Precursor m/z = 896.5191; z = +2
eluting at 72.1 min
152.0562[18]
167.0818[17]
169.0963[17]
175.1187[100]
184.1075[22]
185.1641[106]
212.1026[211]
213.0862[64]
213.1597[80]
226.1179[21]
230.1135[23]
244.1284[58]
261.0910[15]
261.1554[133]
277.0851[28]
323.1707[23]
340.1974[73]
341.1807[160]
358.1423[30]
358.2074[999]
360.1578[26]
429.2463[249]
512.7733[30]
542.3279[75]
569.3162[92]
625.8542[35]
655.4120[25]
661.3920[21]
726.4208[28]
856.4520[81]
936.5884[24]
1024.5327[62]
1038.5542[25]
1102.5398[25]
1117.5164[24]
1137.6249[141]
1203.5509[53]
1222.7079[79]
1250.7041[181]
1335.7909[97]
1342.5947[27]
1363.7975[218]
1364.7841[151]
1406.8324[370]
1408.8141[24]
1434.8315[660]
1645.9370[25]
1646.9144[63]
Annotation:
169.0963 → internal PA
184.1075 → internal PN-CO
185.1641 → a2
212.1026 → internal PN
213.1597 → b2
230.1135 → internal TQ
244.1284 → y2-NH3
261.1554 → y2
340.1974 → y3-H2O
341.1807 → y3-NH3
358.2074 → y3
429.2463 → y4
512.7733 → b9++
542.3279 → y5
569.3162 → b10++
625.8542 → b11++
655.4120 → y6
661.3920 → y12++
856.4520 → b7
936.5884 → y9
1024.5327 → b9
1137.6249 → b10
1222.7079 → a11
1250.7041 → b11
1335.7909 → a12
1363.7975 → b12
1406.8324 → a13
1434.8315 → b13
1645.9370 → b15
Best hit: VIEETQRPAIILAPNK
Confidence: almost certain, 99%
PTMs: none
Chemical formula: C80H138N22O24
Precursor error: -1.0 ppm
Backbone bonds with an ion: 10 of 15
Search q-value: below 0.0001
From protein: UvrABC system protein B (uvrB, Q5LVZ9)
Organism: Ruegeria pomeroyi
Precursor neutral mass: 1791.024 Da
Residues the ladder does not order: V1-I2, T5-R7, P8-A9

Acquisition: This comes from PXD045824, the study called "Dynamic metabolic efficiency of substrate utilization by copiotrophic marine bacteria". The study covers Alteromonas macleodii and Ruegeria pomeroyi DSS-3. Sample details: strain: DSS-3; material: cells; medium: acetate. The protease used was trypsin. Which instrument? Orbitrap Fusion.